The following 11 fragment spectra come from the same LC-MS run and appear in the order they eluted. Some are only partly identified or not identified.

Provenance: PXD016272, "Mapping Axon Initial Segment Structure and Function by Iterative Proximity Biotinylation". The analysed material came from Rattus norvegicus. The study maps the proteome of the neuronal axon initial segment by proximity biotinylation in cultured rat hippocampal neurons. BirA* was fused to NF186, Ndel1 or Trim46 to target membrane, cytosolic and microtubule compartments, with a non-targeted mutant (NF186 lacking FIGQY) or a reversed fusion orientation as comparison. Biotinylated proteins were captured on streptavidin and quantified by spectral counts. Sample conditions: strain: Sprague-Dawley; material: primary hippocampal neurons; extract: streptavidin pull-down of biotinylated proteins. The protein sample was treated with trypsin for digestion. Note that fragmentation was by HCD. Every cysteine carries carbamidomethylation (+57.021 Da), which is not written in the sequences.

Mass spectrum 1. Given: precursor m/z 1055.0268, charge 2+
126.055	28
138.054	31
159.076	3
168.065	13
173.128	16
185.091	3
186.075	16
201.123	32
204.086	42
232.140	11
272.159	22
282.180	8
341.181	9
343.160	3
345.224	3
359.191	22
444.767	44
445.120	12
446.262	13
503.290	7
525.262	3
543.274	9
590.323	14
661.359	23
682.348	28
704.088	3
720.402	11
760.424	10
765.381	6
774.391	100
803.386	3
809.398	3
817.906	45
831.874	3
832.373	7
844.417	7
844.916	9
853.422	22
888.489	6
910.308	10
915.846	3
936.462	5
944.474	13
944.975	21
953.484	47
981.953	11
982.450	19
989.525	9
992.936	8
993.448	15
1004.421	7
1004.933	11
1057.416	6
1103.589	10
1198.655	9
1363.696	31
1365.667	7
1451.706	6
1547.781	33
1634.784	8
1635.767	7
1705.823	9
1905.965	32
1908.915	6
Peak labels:
mz,ion
232.140,y(2) +GR
345.224,y(3) +L
503.290,y(5) +GT
590.323,y(6) +S
661.359,y(7) +A
760.424,y(8) +V
888.489,y(9) +Q
989.525,y(10) +T
1103.589,y(11) +N
1363.696,y(13) +PY
682.348,y(13)^2
1547.781,y(15) +PS
774.391,y(15)^2
1634.784,y(16) +S
817.906,y(16)^2
1705.823,y(17) +A
853.422,y(17)^2
201.123,b(2) +TV
272.159,b(3) +A
359.191,b(4) +S
543.274,b(6) +PS
803.386,b(8) +PY
765.381,y(15)-H2O^2
809.398,y(16)-NH3^2
844.417,y(17)-H2O^2
844.916,y(17)-NH3^2
341.181,b(4)-H2O
525.262,b(6)-H2O
173.128,a(2)
138.054,ox HexNAc fragment
168.065,ox HexNAc-2H2O
186.075,ox HexNAc-H2O
204.086,ox HexNAc
953.484,Y0^2
1905.965,Y0
159.076,internal AS
185.091,internal SP
343.160,internal ASPS
Leading candidate: TVASPSPYNTQVASGTLGR, carrying O-linked sugar of composition HexNAc1 (+203.079 Da) at an undetermined site
Match confidence: 0.90

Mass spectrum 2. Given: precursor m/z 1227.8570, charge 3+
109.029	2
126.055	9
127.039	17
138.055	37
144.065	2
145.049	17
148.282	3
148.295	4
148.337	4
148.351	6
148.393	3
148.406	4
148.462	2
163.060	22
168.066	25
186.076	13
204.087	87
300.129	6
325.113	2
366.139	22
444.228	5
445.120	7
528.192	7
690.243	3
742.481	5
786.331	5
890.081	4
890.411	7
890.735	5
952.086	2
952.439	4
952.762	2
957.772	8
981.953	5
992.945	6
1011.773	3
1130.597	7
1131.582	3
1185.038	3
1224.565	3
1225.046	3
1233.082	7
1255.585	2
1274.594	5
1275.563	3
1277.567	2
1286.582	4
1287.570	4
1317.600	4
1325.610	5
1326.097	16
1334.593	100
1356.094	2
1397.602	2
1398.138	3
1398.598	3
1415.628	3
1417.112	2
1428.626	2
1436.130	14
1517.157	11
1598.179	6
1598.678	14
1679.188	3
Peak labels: no ion series assigned
Leading candidate: no confident match

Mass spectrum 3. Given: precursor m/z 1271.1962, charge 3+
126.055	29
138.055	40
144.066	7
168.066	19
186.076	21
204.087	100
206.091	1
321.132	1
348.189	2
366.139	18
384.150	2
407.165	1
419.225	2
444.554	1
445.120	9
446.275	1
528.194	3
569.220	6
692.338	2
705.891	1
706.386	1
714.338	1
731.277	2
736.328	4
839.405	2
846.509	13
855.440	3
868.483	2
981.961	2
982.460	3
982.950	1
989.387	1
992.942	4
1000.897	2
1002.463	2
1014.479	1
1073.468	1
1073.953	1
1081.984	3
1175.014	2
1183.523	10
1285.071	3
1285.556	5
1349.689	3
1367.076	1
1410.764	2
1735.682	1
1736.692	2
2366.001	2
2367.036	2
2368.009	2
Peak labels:
mz,ion
348.189,y(3) +SNK
419.225,y(4) +A
692.338,y(6) +CL
839.405,y(7) +F
1002.463,y(8) +Y
1735.682,y(15)
138.055,ox HexNAc fragment
144.066,ox HexNAc fragment
168.066,ox HexNAc-2H2O
186.076,ox HexNAc-H2O
204.087,ox HexNAc
366.139,ox HexHexNAc
528.194,ox Hex2HexNAc
1081.984,Y0^2
1183.523,Y1^2
1285.071,Y2^2
2366.001,Y1
1736.692,y(15)+i
Leading candidate: ITNVSEEDSGEYFCLASNK plus an N-glycan near 1648 Da; its composition is open, taking the precursor as the M+1 isotope peak
Match confidence: 0.90

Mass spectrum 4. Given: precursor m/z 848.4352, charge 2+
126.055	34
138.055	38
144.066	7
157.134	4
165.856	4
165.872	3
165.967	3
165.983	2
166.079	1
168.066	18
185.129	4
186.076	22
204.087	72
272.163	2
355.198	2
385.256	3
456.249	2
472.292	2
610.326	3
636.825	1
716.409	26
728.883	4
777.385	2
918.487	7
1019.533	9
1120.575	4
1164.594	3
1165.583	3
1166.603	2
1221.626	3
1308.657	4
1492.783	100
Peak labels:
mz,ion
385.256,y(3) +PLR
472.292,y(4) +S
716.409,y(6) +PF
918.487,y(8) +AM
1019.533,y(9) +T
1120.575,y(10) +T
1221.626,y(11) +T
1308.657,y(12) +S
185.129,b(2) +AL
272.163,b(3) +S
777.385,b(8)
355.198,b(4)-H2O
456.249,b(5)-H2O
157.134,a(2)
138.055,ox HexNAc fragment
144.066,ox HexNAc fragment
168.066,ox HexNAc-2H2O
186.076,ox HexNAc-H2O
204.087,ox HexNAc
1492.783,Y0
Leading candidate: ALSTTTAMPFSPLR plus O-linked sugar of composition HexNAc1 (+203.079 Da), site not determined
Match confidence: 0.90

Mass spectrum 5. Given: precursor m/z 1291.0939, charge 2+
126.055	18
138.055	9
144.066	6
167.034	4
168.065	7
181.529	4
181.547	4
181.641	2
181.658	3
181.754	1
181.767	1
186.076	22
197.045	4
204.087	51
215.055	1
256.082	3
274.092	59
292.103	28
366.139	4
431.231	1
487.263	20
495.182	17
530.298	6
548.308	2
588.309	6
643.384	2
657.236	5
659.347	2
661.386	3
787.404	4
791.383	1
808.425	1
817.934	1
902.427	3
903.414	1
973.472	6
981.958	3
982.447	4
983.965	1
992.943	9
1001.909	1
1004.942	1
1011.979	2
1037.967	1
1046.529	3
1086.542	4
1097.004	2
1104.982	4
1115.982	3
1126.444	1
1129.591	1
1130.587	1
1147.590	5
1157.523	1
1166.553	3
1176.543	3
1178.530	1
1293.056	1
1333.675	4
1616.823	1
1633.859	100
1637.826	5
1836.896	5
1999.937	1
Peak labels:
mz,ion
487.263,y(4)
588.309,y(5) +T
659.347,y(6) +A
787.404,y(7) +Q
902.427,y(8) +D
973.472,y(9) +A
1086.542,y(10) +L
548.308,b(5)
661.386,b(6) +L
1147.590,b(11)
431.231,b(4)-H2O
530.298,b(5)-H2O
643.384,b(6)-H2O
1129.591,b(11)-H2O
1130.587,b(11)-NH3
138.055,ox HexNAc fragment
144.066,ox HexNAc fragment
168.065,ox HexNAc-2H2O
186.076,ox HexNAc-H2O
204.087,ox HexNAc
274.092,ox NeuAc-H2O
292.103,ox NeuAc
366.139,ox HexHexNAc
657.236,ox HexHexNAcNeuAc
1633.859,Y0
Leading candidate: AYLTVLADQATPTNR + O-linked sugar of composition HexNAc1Hex1NeuAc2 (+947.323 Da) (site open)
Match confidence: 0.90

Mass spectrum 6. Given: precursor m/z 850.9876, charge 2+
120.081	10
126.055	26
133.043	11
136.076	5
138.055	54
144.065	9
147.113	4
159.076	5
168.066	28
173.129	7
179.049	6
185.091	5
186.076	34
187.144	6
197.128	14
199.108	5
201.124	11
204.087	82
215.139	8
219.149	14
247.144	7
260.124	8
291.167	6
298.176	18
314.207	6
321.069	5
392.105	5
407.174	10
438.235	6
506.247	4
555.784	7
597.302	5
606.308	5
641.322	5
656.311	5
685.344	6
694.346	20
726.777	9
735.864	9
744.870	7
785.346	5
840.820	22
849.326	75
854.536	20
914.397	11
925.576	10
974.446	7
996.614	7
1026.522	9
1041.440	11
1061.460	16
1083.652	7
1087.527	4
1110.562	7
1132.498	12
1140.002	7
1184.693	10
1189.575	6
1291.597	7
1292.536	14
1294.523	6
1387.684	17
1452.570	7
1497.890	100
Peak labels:
mz,ion
147.113,y(1) +K
854.536,y(8)
925.576,y(9) +A
996.614,y(10) +A
1083.652,y(11) +S
1184.693,y(12) +T
201.124,b(2) +SI
314.207,b(3) +I
173.129,a(2)
138.055,ox HexNAc fragment
144.065,ox HexNAc fragment
168.066,ox HexNAc-2H2O
186.076,ox HexNAc-H2O
204.087,ox HexNAc
1497.890,Y0
159.076,internal SA
185.091,internal SP
187.144,internal IT-CO
197.128,internal IT-H2O
215.139,internal IT
260.124,internal TSA
298.176,internal SPL
Leading candidate: SIITSAAPLISSPLK with O-linked sugar of composition HexNAc1 (+203.079 Da) (unlocalised)
Match confidence: 0.90

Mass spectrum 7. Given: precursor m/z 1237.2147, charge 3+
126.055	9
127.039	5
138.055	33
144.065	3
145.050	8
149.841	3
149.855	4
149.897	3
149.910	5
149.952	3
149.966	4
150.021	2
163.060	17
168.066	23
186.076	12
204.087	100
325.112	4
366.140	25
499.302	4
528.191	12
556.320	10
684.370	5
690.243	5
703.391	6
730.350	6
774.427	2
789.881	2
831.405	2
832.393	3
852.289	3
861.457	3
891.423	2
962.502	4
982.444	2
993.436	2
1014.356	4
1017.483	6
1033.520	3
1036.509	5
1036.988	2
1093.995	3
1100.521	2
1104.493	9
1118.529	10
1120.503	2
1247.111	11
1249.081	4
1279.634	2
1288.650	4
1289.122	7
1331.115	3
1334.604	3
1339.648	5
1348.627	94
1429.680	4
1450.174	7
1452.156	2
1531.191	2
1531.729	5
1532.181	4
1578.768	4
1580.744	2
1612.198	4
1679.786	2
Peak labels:
mz,ion
499.302,y(4)
556.320,y(5) +G
703.391,y(6) +F
774.427,y(7) +A
861.457,y(8) +S
962.502,y(9) +T
730.350,b(6)
831.405,b(7) +T
1017.483,b(8) +W
1118.529,b(9) +T
1100.521,b(9)-H2O
138.055,ox HexNAc fragment
144.065,ox HexNAc fragment
168.066,ox HexNAc-2H2O
186.076,ox HexNAc-H2O
204.087,ox HexNAc
366.140,ox HexHexNAc
528.191,ox Hex2HexNAc
1247.111,Y0^2
1450.174,Y2^2
Leading candidate: KNNMEITWTPMN(+1216.42)ATSAFGPNLR
Match confidence: 0.90
Protein's organism: Rattus norvegicus
Order not shown by the fragments: K1-I6, P10-A13, P19-R22

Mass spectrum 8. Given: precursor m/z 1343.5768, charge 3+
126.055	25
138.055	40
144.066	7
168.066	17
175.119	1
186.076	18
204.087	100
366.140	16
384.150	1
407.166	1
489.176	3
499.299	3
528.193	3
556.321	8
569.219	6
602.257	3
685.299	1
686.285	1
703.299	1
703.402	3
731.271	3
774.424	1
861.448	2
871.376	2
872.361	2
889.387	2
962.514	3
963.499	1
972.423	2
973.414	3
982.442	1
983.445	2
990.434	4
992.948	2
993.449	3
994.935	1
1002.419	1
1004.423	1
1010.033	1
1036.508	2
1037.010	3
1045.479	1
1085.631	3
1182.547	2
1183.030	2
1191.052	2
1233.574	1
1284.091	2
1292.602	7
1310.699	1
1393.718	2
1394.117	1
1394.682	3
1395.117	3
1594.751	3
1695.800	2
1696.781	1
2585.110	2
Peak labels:
mz,ion
175.119,y(1) +R
499.299,y(4) +PNL
556.321,y(5) +G
774.424,y(7) +AF
861.448,y(8) +S
962.514,y(9) +T
489.176,b(4)
602.257,b(5) +I
889.387,b(7) +TW
990.434,b(8) +T
685.299,b(6)-H2O
686.285,b(6)-NH3
871.376,b(7)-H2O
872.361,b(7)-NH3
972.423,b(8)-H2O
973.414,b(8)-NH3
138.055,ox HexNAc fragment
144.066,ox HexNAc fragment
168.066,ox HexNAc-2H2O
186.076,ox HexNAc-H2O
204.087,ox HexNAc
366.140,ox HexHexNAc
528.193,ox Hex2HexNAc
1191.052,Y0^2
1292.602,Y1^2
1394.117,Y2^2
Leading candidate: NNMEITWTPM(+15.99)NATSAFGPNLR, glycosylated (about 1648 Da of glycan, composition uncertain)
Match confidence: 0.90

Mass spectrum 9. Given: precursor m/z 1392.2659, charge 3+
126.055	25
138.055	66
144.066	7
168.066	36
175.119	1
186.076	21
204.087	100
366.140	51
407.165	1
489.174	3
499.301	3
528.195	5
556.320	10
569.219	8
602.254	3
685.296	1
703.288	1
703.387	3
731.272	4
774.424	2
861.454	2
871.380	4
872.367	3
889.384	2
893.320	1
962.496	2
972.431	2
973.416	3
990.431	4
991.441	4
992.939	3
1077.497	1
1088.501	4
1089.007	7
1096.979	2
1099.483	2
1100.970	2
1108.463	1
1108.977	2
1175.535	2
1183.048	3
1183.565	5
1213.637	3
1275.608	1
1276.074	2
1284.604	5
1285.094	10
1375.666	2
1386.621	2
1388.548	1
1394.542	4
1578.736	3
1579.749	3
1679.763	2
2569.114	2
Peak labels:
mz,ion
175.119,y(1) +R
499.301,y(4) +PNL
556.320,y(5) +G
703.387,y(6) +F
774.424,y(7) +A
861.454,y(8) +S
962.496,y(9) +T
1375.666,y(13)
489.174,b(4)
602.254,b(5) +I
889.384,b(7) +TW
990.431,b(8) +T
685.296,b(6)-H2O
871.380,b(7)-H2O
872.367,b(7)-NH3
972.431,b(8)-H2O
973.416,b(8)-NH3
138.055,ox HexNAc fragment
144.066,ox HexNAc fragment
168.066,ox HexNAc-2H2O
186.076,ox HexNAc-H2O
204.087,ox HexNAc
366.140,ox HexHexNAc
528.195,ox Hex2HexNAc
1183.048,Y0^2
1284.604,Y1^2
991.441,b(8)+i
1285.094,Y1^2+i
Leading candidate: NNMEITWTPMNATSAFGPNLR, glycosylated (about 1810 Da of glycan, composition uncertain)
Match confidence: 0.90

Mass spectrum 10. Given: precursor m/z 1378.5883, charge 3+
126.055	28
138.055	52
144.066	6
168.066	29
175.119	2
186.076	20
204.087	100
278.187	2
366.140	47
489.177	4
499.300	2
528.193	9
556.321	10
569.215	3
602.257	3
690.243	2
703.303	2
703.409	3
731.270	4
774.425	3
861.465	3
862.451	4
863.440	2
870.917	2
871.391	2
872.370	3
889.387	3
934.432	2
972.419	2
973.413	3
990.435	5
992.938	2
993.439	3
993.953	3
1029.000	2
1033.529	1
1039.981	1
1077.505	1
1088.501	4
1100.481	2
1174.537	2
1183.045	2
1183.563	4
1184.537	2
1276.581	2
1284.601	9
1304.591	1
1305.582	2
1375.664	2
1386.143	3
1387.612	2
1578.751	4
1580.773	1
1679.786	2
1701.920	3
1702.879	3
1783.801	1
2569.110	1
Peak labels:
mz,ion
175.119,y(1) +R
499.300,y(4) +PNL
556.321,y(5) +G
774.425,y(7) +AF
861.465,y(8) +S
1375.664,y(13)
489.177,b(4)
602.257,b(5) +I
703.303,b(6) +T
889.387,b(7) +W
990.435,b(8) +T
872.370,b(7)-NH3
972.419,b(8)-H2O
973.413,b(8)-NH3
138.055,ox HexNAc fragment
144.066,ox HexNAc fragment
168.066,ox HexNAc-2H2O
186.076,ox HexNAc-H2O
204.087,ox HexNAc
366.140,ox HexHexNAc
528.193,ox Hex2HexNAc
1183.045,Y0^2
1284.601,Y1^2
1386.143,Y2^2
Leading candidate: NNMEITWTPMNATSAFGPNLR with an N-glycan of about 1769 Da, composition not settled
Match confidence: 0.90

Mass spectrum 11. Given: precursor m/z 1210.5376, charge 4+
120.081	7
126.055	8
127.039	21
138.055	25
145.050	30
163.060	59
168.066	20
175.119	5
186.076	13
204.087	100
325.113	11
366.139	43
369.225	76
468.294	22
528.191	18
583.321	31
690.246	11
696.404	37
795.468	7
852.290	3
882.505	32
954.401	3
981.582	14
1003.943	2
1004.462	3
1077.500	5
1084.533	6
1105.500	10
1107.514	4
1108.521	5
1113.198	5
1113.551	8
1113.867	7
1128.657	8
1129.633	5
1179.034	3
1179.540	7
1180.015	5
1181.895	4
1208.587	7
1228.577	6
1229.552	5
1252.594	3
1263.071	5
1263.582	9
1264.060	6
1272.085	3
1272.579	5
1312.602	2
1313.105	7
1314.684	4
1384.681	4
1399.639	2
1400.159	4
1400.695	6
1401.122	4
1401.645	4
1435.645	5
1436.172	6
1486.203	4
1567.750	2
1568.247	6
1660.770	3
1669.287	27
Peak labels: no ion series assigned
Leading candidate: no peptide assigned